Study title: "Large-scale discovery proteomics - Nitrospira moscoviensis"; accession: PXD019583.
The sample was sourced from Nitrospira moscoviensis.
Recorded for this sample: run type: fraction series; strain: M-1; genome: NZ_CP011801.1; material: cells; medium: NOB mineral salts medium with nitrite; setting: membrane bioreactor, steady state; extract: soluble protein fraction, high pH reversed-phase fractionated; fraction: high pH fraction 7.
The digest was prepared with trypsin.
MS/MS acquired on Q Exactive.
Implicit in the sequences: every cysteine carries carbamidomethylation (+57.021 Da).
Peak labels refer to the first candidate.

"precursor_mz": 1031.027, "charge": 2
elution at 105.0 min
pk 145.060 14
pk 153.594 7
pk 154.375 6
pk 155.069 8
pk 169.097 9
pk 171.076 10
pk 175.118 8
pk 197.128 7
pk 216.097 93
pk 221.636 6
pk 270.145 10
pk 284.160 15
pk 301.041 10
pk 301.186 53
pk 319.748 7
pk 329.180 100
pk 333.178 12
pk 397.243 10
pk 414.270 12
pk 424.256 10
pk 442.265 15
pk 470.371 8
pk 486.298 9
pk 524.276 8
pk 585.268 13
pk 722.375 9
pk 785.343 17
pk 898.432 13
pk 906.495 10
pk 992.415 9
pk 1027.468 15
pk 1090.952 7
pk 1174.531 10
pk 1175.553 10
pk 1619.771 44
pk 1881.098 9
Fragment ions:
b4 329.180
b3 216.097
a4 301.186
y14 1619.771
b5 442.265
b2 145.060
int(PATWE) 585.268
a5 414.270
y3 333.178
int(PAT) 270.145
b5-H2O 424.256
y8 906.495
int(PA) 169.097
y6 722.375
Rank 1: SGALIPATWEEALEFIADK
Chance of being right: 90%
Mods: none
Calculated monoisotopic mass: 2060.0466 Da
Matched intensity: 66%
Backbone bonds with an ion: 7 of 18
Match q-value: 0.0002
Order not fixed by the main ion series: S1-G2, P6-E11, A12-L13, E14-I16, A17-K19